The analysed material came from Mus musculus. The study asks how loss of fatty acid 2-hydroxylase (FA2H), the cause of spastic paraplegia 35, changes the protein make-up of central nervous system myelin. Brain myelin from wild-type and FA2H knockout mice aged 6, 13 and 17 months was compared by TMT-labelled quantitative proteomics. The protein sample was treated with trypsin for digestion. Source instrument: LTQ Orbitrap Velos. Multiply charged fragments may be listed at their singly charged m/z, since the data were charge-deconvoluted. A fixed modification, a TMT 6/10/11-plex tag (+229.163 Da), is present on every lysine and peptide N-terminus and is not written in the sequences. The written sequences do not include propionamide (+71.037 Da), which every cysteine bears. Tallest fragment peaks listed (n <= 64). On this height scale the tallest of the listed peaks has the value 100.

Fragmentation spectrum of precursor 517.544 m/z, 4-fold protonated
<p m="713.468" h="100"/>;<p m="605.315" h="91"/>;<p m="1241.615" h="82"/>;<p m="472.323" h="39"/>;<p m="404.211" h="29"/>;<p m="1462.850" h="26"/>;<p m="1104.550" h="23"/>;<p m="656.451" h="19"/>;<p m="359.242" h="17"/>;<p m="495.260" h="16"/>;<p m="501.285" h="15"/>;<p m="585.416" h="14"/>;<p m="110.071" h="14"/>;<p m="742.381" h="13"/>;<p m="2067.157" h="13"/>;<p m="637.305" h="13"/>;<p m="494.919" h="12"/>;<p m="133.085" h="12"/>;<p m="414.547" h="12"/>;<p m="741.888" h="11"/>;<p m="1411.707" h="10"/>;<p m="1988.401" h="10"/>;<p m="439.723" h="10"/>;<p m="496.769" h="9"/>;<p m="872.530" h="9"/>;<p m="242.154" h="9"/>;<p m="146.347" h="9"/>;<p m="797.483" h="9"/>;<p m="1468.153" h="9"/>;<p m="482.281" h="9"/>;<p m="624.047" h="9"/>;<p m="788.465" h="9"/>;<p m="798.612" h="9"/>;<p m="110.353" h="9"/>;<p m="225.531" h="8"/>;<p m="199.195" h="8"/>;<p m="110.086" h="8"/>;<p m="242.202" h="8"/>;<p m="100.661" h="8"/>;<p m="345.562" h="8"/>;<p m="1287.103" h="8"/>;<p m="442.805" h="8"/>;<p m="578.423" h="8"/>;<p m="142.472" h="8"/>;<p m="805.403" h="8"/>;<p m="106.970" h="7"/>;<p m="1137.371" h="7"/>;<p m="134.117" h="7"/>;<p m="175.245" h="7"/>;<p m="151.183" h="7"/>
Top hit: YPDIRDDHIGALLALR 0.99
PTMs: only the fixed ones | Matched intensity: 61% | Bond coverage: 9 of 15 | Taxon: Mus musculus | Observed mass: 2066.147 Da | Order not fixed by the main ion series: Y1-D3, I4-D6, A14-R16
Matched peaks: 713.468 -> y7 | 605.315 -> b3 | 1241.615 -> b8 | 472.323 -> y4 | 1462.850 -> y13 | 1104.550 -> b7 | 656.451 -> y6 | 359.242 -> y3 | 495.260 -> b6++ | 585.416 -> y5 | 110.071 -> Imm-H | 2067.157 -> p | 494.919 -> b11+++ | 414.547 -> b8+++ | 741.888 -> b11++ | 1411.707 -> b10